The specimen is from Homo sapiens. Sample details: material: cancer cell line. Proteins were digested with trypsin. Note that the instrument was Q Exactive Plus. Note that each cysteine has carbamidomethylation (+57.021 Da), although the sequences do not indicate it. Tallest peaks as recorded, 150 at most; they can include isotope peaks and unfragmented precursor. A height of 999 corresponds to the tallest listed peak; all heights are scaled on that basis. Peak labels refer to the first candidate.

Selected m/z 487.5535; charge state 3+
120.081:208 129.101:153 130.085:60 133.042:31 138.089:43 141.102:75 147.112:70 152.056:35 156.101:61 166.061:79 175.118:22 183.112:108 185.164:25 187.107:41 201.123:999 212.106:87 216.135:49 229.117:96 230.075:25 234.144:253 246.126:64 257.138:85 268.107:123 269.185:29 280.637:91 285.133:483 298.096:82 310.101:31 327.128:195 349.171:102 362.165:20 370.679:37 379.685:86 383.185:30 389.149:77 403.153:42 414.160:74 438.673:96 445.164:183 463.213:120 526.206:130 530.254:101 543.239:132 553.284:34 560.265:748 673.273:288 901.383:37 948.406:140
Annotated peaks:
147.112 → y1
234.144 → y2
349.171 → y3
463.213 → y4
560.265 → y5
280.637 → y5²⁺
948.406 → y8
543.239 → y9²⁺
229.117 → b2
673.273 → b5
901.383 → b7
129.101 → y1-H2O
130.085 → y1-NH3
216.135 → y2-H2O
201.123 → a2
230.075 → internal ND
257.138 → internal FH-CO
285.133 → internal FH
298.096 → internal HC
327.128 → internal DPN
389.149 → internal CID
414.160 → internal PNDS
445.164 → internal FHC
526.206 → internal HCID
120.081 → imm F
133.042 → imm C(cam)
Best candidate: DLFHCIDPNDSK, secure, 99%
Calculated monoisotopic mass: 1459.6402 Da | Matched intensity: 79% | Protein match: Prostaglandin E synthase 3 (PTGES3, Q15185) | Position in protein: 54-65 | Organism: Homo sapiens | Measured neutral mass: 1459.639 Da | Peptide ends: one end was not made by the enzyme